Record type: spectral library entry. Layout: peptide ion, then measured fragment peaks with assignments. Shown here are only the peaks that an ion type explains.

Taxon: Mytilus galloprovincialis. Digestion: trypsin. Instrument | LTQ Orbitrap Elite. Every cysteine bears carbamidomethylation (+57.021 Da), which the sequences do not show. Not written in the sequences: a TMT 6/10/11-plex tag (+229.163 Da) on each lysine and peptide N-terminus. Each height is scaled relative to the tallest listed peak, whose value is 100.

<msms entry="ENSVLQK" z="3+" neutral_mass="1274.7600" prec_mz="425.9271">
<ions>
  <pt mz="560.289" intensity="100" annotation="b3"/>
  <pt mz="473.256" intensity="54" annotation="b2"/>
  <pt mz="504.335" intensity="46" annotation="y2"/>
  <pt mz="376.276" intensity="44" annotation="y1"/>
  <pt mz="617.420" intensity="41" annotation="y3"/>
  <pt mz="659.357" intensity="35" annotation="b4"/>
  <pt mz="532.293" intensity="33" annotation="a3"/>
  <pt mz="230.171" intensity="25" annotation="cleaved tag"/>
  <pt mz="487.308" intensity="25" annotation="y2-NH3"/>
  <pt mz="631.364" intensity="17" annotation="a4"/>
  <pt mz="542.280" intensity="17" annotation="b3-H2O"/>
  <pt mz="359.213" intensity="16" annotation="b1"/>
</ions>
</msms>
How sure: 99%

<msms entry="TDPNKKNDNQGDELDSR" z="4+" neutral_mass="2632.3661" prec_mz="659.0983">
<ions>
  <pt mz="262.151" intensity="100" annotation="y2"/>
  <pt mz="446.244" intensity="64" annotation="b2"/>
  <pt mz="230.170" intensity="35" annotation="cleaved tag"/>
  <pt mz="1033.451" intensity="24" annotation="y9"/>
  <pt mz="175.119" intensity="13" annotation="y1"/>
  <pt mz="619.305" intensity="13" annotation="y5"/>
  <pt mz="791.350" intensity="7" annotation="y7"/>
  <pt mz="245.125" intensity="6" annotation="y2-NH3"/>
  <pt mz="730.048" intensity="5" annotation="y15 3+"/>
  <pt mz="1262.515" intensity="5" annotation="y11"/>
  <pt mz="158.093" intensity="5" annotation="y1-NH3"/>
  <pt mz="331.219" intensity="4" annotation="b1"/>
  <pt mz="1148.477" intensity="4" annotation="y10"/>
</ions>
</msms>
How sure: 99%